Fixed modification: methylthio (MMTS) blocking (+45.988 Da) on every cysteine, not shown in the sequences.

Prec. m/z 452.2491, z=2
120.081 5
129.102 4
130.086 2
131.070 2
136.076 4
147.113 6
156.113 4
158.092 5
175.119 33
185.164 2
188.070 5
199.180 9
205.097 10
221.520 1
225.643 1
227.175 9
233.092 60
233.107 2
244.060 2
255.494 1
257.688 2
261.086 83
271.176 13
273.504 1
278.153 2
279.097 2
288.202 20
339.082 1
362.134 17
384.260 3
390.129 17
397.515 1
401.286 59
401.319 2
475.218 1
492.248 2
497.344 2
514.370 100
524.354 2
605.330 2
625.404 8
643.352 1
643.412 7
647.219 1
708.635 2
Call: [Acetyl]-M[Oxidation]AELLLR
Match confidence: 99%
Mods: acetylation on the N-terminus and oxidation on M1 | Calculated monoisotopic mass: 902.4895 Da | Mass error: -6.5 ppm | Intensity explained: 86% | From protein: Phosphoglycerate mutase (AXG93_2752s2160, A0A176VTR8) | Measured neutral mass: 902.484 Da
Annotation: 158.09 = y1-NH3, 175.12 = y1, 199.18 = int LL-CO, 227.18 = int LL, 233.09 = a2, 257.69 = y4²⁺, 261.09 = b2, 271.18 = y2-NH3, 288.20 = y2, 362.13 = a3, 384.26 = y3-NH3, 390.13 = b3, 401.29 = y3, 497.34 = y4-NH3, 514.37 = y4, 625.40 = y5-H2O, 643.41 = y5

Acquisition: This sample is of Marchantia polymorpha origin. Digestion was done with trypsin. Acquired on Orbitrap Exploris 480 with HCD.